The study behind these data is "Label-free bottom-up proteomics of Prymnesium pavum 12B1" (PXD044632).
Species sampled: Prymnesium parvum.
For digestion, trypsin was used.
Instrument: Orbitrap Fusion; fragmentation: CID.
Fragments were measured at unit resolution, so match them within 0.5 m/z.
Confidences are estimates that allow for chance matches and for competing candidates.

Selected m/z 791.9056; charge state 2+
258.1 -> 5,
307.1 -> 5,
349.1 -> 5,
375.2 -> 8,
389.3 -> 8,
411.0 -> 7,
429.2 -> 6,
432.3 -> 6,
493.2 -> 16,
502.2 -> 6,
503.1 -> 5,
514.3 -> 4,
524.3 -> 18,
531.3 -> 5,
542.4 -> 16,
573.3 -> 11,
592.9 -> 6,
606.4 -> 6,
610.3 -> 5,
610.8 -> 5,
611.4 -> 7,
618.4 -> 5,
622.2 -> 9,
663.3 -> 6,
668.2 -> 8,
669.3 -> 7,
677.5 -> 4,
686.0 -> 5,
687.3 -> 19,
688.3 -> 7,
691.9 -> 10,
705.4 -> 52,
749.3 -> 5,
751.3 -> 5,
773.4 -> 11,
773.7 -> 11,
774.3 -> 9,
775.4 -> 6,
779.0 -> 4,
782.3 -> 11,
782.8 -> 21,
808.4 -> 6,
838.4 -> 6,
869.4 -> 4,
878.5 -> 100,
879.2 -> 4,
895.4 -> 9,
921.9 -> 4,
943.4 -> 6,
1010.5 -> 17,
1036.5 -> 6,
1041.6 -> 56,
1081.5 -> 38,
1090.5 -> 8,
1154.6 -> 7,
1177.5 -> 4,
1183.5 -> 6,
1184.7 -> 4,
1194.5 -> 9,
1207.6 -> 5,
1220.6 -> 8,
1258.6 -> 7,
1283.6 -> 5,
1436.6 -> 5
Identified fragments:
mz,ion
375.2,y3
432.3,y4
618.4,y6
878.5,y8
1041.6,y9
1154.6,y10
1283.6,y11
691.9,y12 2+
429.2,b4
542.4,b5
705.4,b6
1036.5,b9
524.3,b5-H2O
687.3,b6-H2O
514.3,a5
677.5,a6
782.8,precursor-H2O 2+
688.3,b6-H2O 13C
Peptide candidates:
1. SLVELYPYADGTVR 0.99
Chemical formula: C72H111N17O23
Theoretical neutral mass: 1581.8039 Da
Cleavages seen: 9 of 13
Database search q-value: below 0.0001
Protein: Uncharacterized protein (AB1Y20_015629, A0AB34JXP2)
Protein positions: 314-327
Taxon: Prymnesium parvum